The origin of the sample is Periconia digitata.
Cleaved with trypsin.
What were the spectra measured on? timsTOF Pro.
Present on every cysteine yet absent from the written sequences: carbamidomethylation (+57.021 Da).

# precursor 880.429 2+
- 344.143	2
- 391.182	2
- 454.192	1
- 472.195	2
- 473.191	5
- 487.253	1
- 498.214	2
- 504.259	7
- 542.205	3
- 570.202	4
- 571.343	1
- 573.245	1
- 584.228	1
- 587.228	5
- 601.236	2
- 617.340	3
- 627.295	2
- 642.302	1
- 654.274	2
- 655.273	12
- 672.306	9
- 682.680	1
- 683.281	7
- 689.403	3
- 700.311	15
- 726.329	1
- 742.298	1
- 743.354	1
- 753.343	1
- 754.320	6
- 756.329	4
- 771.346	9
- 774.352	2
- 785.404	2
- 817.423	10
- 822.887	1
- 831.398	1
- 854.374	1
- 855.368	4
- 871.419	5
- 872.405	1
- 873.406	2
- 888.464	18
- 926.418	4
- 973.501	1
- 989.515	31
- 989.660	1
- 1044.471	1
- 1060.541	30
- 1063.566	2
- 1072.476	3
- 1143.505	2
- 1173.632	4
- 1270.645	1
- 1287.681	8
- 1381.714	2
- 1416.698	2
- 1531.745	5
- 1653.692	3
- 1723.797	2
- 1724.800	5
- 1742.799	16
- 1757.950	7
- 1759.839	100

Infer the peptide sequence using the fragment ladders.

The neutral mass is 1758.843 Da for the 2+ precursor at m/z 880.429.

From a start of water plus a proton (19.018), the y ions read from the C-terminal end:
y(n) 391.182: +372.164 = a mass that would fit W + W
y(n) 504.259: +113.077 = L/I
y(n) 617.340: +113.081 = L/I
y(n) 817.423: +200.083 = possibly A + E (order not shown)
y(n) 888.464: +71.041 = A
y(n) 989.515: +101.051 = T
y(n) 1060.541: +71.026 = A
y(n) 1173.632: +113.091 = L/I
y(n) 1287.681: +114.049 = N
y(n) 1531.745: +244.064 = possibly D + E (order not shown)
Interval from the last y ion to the full peptide (MH+): 228.11 = possibly D + L/I, or E + V, or M + P, or N + N (order not shown)

Beginning at a proton (1.007), read the b ions from the N-terminus:
b(n) 344.143: +343.136 = a stretch that the mass alone does not identify
b(n) 473.191: +129.048 = E
b(n) 587.228: +114.037 = N
b(n) 700.311: +113.083 = L/I
b(n) 771.346: +71.035 = A
b(n) 872.405: +101.059 = T
b(n) 1072.476: +200.071 = possibly A + E (order not shown)
b(n) 1143.505: +71.029 = A

Between the cleavages of b 344.143 and y 1531.745, by the precursor mass: 115.03 = D
Between the cleavages of b 1072.476 and y 817.423, by the precursor mass: 129.04 = E

The steps fix [228.11]DENLATAEALL[372.164], where a mass stands for residues that they leave open. Each L may be isoleucine.

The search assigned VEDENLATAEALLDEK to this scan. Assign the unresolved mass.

Gap 228.11 -> VE (228.111)
Gap 372.164 -> DEK (372.164)
Peptide mass: 1758.852 Da (calculated).

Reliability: 99%
Ion assignments:
391.182: y3+
504.259: y4+
617.340: y5+
817.423: y7+
888.464: y8+
989.515: y9+
1060.541: y10+
1173.632: y11+
1287.681: y12+
1416.698: y13+
1531.745: y14+
344.143: b3+
473.191: b4+
587.228: b5+
700.311: b6+
771.346: b7+
872.405: b8+
1072.476: b10+
1143.505: b11+
1270.645: y12-NH3+
570.202: b5-NH3+
683.281: b6-NH3+
753.343: b7-H2O+
754.320: b7-NH3+
854.374: b8-H2O+
855.368: b8-NH3+
926.418: b9-NH3+
743.354: a7+
871.419: precursor-H2O++